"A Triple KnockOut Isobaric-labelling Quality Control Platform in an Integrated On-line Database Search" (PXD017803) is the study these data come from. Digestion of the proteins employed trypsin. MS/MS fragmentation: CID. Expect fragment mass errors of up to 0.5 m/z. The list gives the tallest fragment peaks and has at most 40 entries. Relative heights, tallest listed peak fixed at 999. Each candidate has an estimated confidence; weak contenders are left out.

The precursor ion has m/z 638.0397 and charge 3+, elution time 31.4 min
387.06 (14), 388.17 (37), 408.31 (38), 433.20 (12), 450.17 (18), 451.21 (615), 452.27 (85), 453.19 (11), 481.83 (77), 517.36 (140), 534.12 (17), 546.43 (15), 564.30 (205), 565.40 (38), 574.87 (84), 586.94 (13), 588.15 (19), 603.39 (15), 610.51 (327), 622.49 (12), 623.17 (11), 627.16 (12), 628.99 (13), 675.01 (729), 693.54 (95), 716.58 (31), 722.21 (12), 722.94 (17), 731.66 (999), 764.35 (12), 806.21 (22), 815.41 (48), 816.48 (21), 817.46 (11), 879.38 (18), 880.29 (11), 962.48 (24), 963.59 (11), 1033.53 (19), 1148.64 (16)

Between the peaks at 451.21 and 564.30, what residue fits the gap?
The match is leucine or isoleucine (L/I): gap 113.09, residue mass 113.08.

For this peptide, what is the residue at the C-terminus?
K = lysine.

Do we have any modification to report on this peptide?
Yes. The peptide carries the following: an iTRAQ 8-plex tag on the N-terminus and an iTRAQ 8-plex tag on K12.

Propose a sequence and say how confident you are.
(itraq8)-SPNIVFADAELK(itraq8)
Confidence: firm
Lower-ranked matches: none close

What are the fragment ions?
b5(2+) = 408.31, y1 = 451.21, y1+i = 452.27, b6(2+) = 481.83, b7(2+) = 517.36, y2 = 564.30, y2+i = 565.40, b8(2+) = 574.87, b9(2+) = 610.51, b10(2+) = 675.01, y3 = 693.54, b11(2+) = 731.66, b5 = 815.41, b5+i = 816.48, b6 = 962.48, b6+i = 963.59, b7 = 1033.53

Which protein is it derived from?
Potassium-activated aldehyde dehydrogenase, mitochondrial (ALD4, P46367), residues 295 to 306.